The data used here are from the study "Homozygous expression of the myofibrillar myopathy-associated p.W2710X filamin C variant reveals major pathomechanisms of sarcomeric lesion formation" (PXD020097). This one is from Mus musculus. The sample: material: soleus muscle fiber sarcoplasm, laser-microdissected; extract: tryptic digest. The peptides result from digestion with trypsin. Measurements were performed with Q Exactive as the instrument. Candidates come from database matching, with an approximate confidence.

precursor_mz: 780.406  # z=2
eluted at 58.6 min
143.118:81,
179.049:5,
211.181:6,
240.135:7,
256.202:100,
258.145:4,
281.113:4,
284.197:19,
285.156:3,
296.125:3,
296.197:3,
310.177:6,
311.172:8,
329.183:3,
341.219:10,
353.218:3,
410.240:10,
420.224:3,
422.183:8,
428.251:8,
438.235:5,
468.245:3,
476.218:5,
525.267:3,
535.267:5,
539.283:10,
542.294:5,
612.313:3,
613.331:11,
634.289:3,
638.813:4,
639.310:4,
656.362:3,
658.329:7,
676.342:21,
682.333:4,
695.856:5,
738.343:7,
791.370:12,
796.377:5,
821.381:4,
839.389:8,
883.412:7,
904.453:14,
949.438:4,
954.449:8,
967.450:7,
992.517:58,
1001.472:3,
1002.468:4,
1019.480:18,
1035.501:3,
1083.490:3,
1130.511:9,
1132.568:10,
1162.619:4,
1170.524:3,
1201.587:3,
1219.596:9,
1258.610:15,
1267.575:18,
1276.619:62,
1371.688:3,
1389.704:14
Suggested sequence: [Carbamidomethyl]-LLGSIDIDHTQYK
Certainty: moderate
Observed mass: 1558.797 Da
Annotation:
143.118: a1
240.135: internal-LGS-H2O
256.202: a2
258.145: internal-LGS
284.197: b2
310.177: y2
341.219: b3
410.240: b4-H2O
420.224: y3-H2O
428.251: b4
438.235: y3
539.283: y4
638.813: y11²⁺
639.310: y11²⁺ isotope
656.362: b6
658.329: y5-H2O
676.342: y5
791.370: y6
904.453: y7
1001.472: y8-H2O
1002.468: y8-H2O isotope
1019.480: y8
1132.568: y9
1201.587: y10-H2O
1219.596: y10
1258.610: y11-H2O
1276.619: y11
1371.688: y12-H2O
1389.704: y12